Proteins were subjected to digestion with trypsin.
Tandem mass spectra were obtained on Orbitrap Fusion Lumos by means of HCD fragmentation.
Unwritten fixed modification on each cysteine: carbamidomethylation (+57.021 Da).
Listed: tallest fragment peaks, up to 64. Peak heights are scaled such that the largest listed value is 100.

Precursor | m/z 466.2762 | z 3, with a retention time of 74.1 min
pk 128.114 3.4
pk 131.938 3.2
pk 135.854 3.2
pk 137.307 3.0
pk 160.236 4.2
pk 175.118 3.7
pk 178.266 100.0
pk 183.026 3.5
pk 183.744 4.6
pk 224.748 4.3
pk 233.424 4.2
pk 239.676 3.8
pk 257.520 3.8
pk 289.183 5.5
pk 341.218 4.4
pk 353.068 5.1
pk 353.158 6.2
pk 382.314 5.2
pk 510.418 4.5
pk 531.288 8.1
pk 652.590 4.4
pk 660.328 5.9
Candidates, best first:
#1 LNIIIVAEGAIDR (prob. 90%)
Molecular formula: C62H109N17O19; Calculated mass: 1395.8086 Da; Bonds covered: 4 of 12; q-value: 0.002; Protein: ATP-dependent 6-phosphofructokinase (PFKM, A0A096N5N7); Location: 328-340
Matched peaks: 175.12 -> y1 | 341.22 -> b3 | 531.29 -> y5 | 660.33 -> y6